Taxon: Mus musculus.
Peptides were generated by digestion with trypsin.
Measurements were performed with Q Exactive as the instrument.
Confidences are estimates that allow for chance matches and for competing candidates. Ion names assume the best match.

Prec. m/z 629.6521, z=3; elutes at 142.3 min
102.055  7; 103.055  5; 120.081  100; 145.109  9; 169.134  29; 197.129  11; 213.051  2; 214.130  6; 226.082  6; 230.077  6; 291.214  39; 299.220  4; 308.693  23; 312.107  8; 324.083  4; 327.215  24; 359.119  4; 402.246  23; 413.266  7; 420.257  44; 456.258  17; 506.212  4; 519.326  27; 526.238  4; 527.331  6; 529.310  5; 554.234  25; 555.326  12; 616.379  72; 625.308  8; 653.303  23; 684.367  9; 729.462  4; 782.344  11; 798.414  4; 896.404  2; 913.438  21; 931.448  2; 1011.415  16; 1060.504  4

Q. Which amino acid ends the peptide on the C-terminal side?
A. K = lysine.

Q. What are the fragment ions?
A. 291.21 y1+ +K[iTRAQ4plex], 420.26 y2+ +E, 519.33 y3+ +V, 616.38 y4+ +P, 308.69 y4++, 729.46 y5+ +L, 312.11 b1+ +[iTRAQ4plex]-S[Phospho], 554.23 b3+ +IE, 653.30 b4+ +V, 782.34 b5+ +E, 1011.42 b7+ +ND, 402.25 y2-H2O+, 327.22 b2-H3PO4+, 456.26 b3-H3PO4+, 555.33 b4-H3PO4+, 684.37 b5-H3PO4+, 798.41 b6-H3PO4+, 913.44 b7-H3PO4+, 1060.50 b8-H3PO4+, 526.24 a3+, 625.31 a4+, 169.13 internal-PV-CO, 197.13 internal-PV, 230.08 internal-ND, 359.12 internal-END, 102.06 Imm-E, 120.08 Imm-F, 145.11 tag ion

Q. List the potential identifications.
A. [iTRAQ4plex]-S[Phospho]IEVENDFLPVEK[iTRAQ4plex] (0.99)

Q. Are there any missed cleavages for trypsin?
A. There are none.